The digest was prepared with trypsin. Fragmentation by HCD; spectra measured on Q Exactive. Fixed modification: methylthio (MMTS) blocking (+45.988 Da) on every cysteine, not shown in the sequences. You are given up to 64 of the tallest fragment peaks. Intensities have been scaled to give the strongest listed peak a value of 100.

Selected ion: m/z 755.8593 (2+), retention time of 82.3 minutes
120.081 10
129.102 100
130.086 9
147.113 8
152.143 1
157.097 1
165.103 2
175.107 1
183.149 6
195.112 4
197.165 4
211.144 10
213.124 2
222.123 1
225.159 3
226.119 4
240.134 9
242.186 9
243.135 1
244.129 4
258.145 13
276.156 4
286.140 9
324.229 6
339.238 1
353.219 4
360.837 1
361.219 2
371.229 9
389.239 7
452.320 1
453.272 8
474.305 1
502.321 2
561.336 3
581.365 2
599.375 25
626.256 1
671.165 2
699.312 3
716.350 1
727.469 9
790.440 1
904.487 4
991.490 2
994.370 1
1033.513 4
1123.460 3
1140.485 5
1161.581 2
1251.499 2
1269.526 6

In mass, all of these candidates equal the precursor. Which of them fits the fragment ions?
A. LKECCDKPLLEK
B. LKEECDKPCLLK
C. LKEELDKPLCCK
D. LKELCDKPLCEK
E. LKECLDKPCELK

Option A. Matches (b and y ions) = 12 for A, 8 for B, 6 for C, 7 for D and 10 for E.

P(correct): 0.99
Assignments: y1-H2O 129.102 | y1-NH3 130.086 | y1 147.113 | b2-NH3 225.159 | b2 242.186 | y2-H2O 258.145 | y2 276.156 | int PLL 324.229 | int KPL 339.238 | b3-H2O 353.219 | b3 371.229 | y3 389.239 | int KPLL 452.320 | int PLLE 453.272 | y4 502.321 | y5-H2O 581.365 | y5 599.375 | y10-H2O^2 626.256 | y11^2 699.312 | y6 727.469 | y8 991.490 | y9-NH3 1123.460 | y9 1140.485 | y10-H2O 1251.499 | y10 1269.526